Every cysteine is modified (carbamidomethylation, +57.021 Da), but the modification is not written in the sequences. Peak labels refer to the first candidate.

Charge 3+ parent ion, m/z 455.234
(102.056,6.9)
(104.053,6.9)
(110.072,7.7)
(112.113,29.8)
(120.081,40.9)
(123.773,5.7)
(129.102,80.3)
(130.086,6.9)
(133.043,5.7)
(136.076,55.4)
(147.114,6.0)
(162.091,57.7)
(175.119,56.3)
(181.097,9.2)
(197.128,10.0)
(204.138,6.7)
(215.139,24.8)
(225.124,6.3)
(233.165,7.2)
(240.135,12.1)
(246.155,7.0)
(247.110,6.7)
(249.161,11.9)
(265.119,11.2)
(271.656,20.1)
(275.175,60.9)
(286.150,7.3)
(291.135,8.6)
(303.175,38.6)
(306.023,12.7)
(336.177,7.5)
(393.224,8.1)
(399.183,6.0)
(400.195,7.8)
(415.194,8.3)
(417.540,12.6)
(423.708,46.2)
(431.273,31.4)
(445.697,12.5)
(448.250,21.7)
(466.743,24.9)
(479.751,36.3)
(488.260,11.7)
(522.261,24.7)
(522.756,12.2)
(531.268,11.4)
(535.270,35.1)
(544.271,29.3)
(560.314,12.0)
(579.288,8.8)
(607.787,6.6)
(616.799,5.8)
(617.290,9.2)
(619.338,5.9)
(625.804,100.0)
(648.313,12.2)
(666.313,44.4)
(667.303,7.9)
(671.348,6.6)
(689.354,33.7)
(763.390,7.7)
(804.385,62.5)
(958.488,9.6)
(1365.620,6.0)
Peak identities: no assignments
Candidate: no peptide assigned

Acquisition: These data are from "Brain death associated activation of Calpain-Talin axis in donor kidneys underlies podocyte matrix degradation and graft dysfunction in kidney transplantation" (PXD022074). Biological source: Homo sapiens. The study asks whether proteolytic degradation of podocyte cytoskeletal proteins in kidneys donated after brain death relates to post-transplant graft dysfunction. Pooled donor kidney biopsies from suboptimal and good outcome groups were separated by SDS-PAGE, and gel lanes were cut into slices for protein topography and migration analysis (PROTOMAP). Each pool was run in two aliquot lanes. Digestion protease: trypsin. These spectra were measured on Q Exactive HF.